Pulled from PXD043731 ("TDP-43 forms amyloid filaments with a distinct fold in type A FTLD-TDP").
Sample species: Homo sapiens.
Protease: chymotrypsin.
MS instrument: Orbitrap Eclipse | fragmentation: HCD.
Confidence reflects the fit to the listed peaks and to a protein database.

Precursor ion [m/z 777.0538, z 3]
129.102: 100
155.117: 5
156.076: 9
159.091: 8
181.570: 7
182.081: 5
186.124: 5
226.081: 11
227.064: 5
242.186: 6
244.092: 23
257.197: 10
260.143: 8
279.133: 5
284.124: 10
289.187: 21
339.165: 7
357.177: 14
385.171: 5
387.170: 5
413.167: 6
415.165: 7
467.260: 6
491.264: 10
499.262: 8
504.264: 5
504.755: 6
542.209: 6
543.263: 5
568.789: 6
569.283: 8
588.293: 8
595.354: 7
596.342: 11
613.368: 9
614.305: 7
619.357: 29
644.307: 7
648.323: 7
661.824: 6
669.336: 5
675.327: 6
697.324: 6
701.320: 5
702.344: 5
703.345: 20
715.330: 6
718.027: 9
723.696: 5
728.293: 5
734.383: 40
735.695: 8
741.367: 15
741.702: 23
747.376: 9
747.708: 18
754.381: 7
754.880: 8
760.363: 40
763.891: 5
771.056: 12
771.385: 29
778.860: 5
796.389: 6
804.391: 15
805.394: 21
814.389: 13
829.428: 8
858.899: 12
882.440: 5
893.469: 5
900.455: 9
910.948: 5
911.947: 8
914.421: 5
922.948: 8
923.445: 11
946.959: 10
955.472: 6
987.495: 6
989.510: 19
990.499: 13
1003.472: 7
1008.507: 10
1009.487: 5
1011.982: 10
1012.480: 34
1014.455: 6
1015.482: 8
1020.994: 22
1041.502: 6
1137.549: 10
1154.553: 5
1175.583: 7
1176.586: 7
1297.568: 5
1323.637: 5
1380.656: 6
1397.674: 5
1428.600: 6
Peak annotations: 289.187 = y3, 491.264 = y5, 703.345 = y7, 804.391 = y8, 989.510 = y10, 1175.583 = y11, 588.293 = y11++, 858.899 = y16++, 922.948 = y17++, 244.092 = b2, 357.177 = b3, 613.368 = b5, 1154.553 = b10, 1397.674 = b12, 955.472 = b17++, 1020.994 = b18++, 644.307 = y12-NH3++, 701.320 = y13-H2O++, 914.421 = y17-NH3++, 226.081 = b2-H2O, 227.064 = b2-NH3, 339.165 = b3-H2O, 467.260 = b4-H2O, 595.354 = b5-H2O, 596.342 = b5-NH3, 893.469 = b8-NH3, 1008.507 = b9-NH3, 504.264 = b9-H2O++, 504.755 = b9-NH3++, 1137.549 = b10-NH3, 568.789 = b10-H2O++, 569.283 = b10-NH3++, 1323.637 = b11-NH3, 661.824 = b11-H2O++, 1380.656 = b12-NH3, 754.381 = b13-H2O++, 754.880 = b13-NH3++, 805.394 = b14-NH3++, 910.948 = b16-H2O++, 946.959 = b17-NH3++, 1011.982 = b18-H2O++, 1012.480 = b18-NH3++, 771.056 = parent-H2O+++, 771.385 = parent-NH3+++, 186.124 = GK internal, 242.186 = IK internal, 257.197 = KK internal, 260.143 = MK internal, 284.124 = PDA internal, 385.171 = TPDA internal, 413.167 = PAED internal, 415.165 = PDAM internal, 542.209 = PAEDE internal, 543.263 = PDAMK internal, 728.293 = PAEDEW internal, 159.091 = immonium W, 923.445 = y17++ isotope, 1176.586 = y11 isotope
Candidate peptides:
- QDIKKPAEDEWGKTPDAMKAA | confident
Modifications: none
Elemental formula: C101H161N27O34S
Calculated monoisotopic mass: 2328.1420 Da
Bonds covered: 12 of 20
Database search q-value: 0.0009
Observed mass: 2328.140 Da
Specificity: one end was not made by the enzyme